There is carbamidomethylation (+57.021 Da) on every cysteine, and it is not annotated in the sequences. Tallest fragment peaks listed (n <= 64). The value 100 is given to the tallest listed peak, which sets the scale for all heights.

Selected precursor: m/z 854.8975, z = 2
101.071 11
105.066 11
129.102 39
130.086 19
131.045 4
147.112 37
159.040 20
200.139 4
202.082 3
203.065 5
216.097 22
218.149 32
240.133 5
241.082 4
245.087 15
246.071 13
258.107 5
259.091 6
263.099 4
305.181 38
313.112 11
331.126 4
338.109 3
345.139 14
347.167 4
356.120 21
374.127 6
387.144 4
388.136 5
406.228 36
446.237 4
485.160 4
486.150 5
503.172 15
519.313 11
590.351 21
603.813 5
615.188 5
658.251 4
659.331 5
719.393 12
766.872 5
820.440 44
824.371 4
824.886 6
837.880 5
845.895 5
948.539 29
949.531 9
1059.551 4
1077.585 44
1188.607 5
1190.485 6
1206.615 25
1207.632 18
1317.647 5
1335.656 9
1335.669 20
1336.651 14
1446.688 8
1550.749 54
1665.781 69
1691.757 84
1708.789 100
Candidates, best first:
* (carb)-DSQEEEKTEALTSAK, probability 0.80
Precursor neutral mass: 1707.780 Da
Marked peaks: 101.07 immonium Q; 129.10 y1-18; 130.09 y1-17; 131.05 a1; 147.11 y1; 159.04 b1; 200.14 y2-18; 216.10 internal-SQ; 218.15 y2; 241.08 internal-EE-18; 246.07 b2; 258.11 internal-QE; 259.09 internal-EE; 305.18 y3; 345.14 internal-SQE; 356.12 b3-18; 374.13 b3; 388.14 internal-EEE; 406.23 y4; 485.16 b4-18; 486.15 b4-17; 503.17 b4; 519.31 y5; 590.35 y6; 603.81 y11^2+; 615.19 b5-17; 659.33 y12-18^2+; 719.39 y7; 766.87 y14-18^2+; 820.44 y8; 845.90 precursor-18^2+; 948.54 y9; 1077.59 y10; 1188.61 y11-18; 1190.49 b10; 1206.62 y11; 1317.65 y12-18; 1335.67 y12; 1446.69 y13-17; 1550.75 y14; 1708.79 precursor

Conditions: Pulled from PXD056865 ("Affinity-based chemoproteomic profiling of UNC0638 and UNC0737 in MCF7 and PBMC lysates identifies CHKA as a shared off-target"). Organism: Homo sapiens. The sample: strain: peripheral blood mononuclear cells; material: whole cell lysate; extract: affinity pull-down on immobilised UNC0965 (biotinylated UNC0638). The proteins underwent trypsin digestion. What were the spectra measured on? Q Exactive. Peaks come from MaxQuant's processed lists, in which most multiply charged fragments are given as 1+.